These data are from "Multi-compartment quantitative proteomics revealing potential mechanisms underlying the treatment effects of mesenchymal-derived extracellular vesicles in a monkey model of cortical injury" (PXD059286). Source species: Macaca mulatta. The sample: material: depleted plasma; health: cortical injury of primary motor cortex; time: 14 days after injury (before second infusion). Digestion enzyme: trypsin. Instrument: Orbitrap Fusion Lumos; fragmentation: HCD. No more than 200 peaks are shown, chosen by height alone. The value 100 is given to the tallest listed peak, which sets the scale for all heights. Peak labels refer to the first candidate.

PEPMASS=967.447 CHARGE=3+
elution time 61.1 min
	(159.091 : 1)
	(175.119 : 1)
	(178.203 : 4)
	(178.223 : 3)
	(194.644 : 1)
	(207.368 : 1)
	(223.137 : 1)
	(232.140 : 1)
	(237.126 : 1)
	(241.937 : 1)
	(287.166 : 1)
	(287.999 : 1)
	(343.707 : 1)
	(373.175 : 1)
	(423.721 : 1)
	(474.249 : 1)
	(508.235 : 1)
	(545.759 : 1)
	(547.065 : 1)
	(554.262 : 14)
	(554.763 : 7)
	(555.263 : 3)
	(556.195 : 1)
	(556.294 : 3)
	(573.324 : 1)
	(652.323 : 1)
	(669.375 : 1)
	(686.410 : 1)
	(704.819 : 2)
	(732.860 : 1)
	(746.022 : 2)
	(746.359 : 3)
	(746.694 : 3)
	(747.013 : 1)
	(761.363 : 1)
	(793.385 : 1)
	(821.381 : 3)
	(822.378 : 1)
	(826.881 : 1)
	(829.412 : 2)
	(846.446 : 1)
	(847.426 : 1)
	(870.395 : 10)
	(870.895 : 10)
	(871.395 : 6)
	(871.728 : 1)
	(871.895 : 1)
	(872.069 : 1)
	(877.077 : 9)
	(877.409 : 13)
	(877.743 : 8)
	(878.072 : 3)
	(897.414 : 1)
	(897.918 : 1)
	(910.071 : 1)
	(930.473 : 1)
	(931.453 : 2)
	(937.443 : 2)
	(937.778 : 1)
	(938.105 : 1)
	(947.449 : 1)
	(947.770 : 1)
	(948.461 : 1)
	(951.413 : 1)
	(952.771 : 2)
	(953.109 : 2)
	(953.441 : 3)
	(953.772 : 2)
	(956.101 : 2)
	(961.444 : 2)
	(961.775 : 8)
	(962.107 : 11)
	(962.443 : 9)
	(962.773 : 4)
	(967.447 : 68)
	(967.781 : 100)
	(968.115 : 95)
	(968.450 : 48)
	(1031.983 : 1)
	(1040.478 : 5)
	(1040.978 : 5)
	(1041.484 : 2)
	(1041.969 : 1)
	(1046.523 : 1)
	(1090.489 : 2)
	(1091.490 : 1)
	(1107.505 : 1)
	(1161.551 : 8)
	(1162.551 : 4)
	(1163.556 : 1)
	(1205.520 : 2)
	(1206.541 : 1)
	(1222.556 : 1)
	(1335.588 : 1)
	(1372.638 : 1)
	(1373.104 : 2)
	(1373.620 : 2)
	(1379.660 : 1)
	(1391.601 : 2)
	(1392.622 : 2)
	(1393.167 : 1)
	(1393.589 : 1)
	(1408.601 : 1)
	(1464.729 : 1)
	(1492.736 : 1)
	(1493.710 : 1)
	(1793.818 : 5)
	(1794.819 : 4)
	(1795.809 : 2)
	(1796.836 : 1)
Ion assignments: 175.119: y1, 232.140: y2, 223.137: y4^2, 573.324: y6, 287.166: y6^2, 686.410: y7, 343.707: y7^2, 846.446: y8, 423.721: y8^2, 474.249: y9^2, 1107.505: y10, 554.262: y10^2, 1222.556: y11, 1408.601: y12, 704.819: y12^2, 761.363: y13^2, 826.881: y14^2, 870.395: y15^2, 1040.478: y18^2, 877.077: y22^3, 1372.638: y23^2, 373.175: b4, 821.381: b7, 1046.523: b9, 1161.551: b10, 1492.736: b13, 1793.818: b15, 897.414: b15^2, 556.294: y6-17, 669.375: y7-17, 829.412: y8-17, 930.473: y9-17, 1090.489: y10-17, 545.759: y10-17^2, 1205.520: y11-17, 1391.601: y12-17, 1031.983: y18-17^2, 1392.622: y24-17^2, 793.385: a7, 1464.729: a13, 961.444: prec-18^3, 961.775: prec-17^3, 967.447: prec^3, 159.091: imm. W, 554.763: y10^2 M+1, 555.263: y10^2 M+2, 822.378: b7 M+1, 870.895: y15^2 M+1, 871.395: y15^2 M+2, 871.895: y15^2 M+3, 877.409: y22^3 M+1, 877.743: y22^3 M+2, 878.072: y22^3 M+3, 897.918: b15^2 M+1, 962.107: prec-17^3 M+1, 962.443: prec-17^3 M+2, 962.773: prec-17^3 M+3, 967.781: prec^3 M+1, 968.115: prec^3 M+2, 968.450: prec^3 M+3, 1040.978: y18^2 M+1, 1041.484: y18^2 M+2, 1091.490: y10-17 M+1, 1162.551: b10 M+1, 1163.556: b10 M+2, 1794.819: b15 M+1, 1795.809: b15 M+2
Proposed sequence: VGDTYERPKDSMIWDC[Carbamidomethyl]TC[Carbamidomethyl]IGAGRGR 0.99
PTMs: carbamidomethylation on C16 and carbamidomethylation on C18
Molecular formula: C120H190N38O40S3
Calculated mass: 2899.3164 Da
Matched intensity: 90%
Bond coverage: 18 of 24
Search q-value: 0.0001
Organism: Macaca mulatta